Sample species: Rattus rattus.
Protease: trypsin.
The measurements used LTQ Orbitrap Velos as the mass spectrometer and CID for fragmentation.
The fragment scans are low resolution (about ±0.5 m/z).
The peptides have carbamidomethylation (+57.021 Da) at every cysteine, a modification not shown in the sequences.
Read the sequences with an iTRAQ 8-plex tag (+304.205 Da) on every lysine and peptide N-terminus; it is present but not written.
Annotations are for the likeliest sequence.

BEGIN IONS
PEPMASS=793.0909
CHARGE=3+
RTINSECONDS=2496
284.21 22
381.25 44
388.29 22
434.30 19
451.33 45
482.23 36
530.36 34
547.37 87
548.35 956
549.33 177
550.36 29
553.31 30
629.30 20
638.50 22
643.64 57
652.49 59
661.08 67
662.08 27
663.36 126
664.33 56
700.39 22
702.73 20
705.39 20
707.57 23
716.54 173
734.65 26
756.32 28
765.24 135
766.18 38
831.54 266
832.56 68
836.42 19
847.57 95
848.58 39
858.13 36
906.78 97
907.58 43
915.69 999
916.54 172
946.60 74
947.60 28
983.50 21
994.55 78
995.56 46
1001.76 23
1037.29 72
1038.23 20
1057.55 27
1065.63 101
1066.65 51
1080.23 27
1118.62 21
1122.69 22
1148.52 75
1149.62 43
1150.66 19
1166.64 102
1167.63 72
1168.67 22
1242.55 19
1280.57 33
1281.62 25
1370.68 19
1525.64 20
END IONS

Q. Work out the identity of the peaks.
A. y1 451.33 | y2-H2O 530.36 | y2 548.35 | y2 isotope 549.33 | b9^2+ 652.49 | y3 or b3 663.36 | b10^2+ 716.54 | y5 831.54 | y5 isotope 832.56 | b5 847.57 | b5 isotope 848.58 | b14-H2O^2+ or b14-NH3^2+ 906.78 | b14^2+ 915.69 | y6 946.60 | y6 isotope 947.60 | b6 994.55 | b6 isotope 995.56 | y7-NH3 1057.55 | b7 1065.63 | b7 isotope 1066.65 | b8 1166.64 | b8 isotope 1167.63

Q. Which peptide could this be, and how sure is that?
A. TQELAFATHQDPADPK - 99%

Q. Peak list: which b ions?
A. b5, b6, b7, b8, b9, b10 and b14.

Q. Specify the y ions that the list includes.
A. y1, y2, y5 and y6.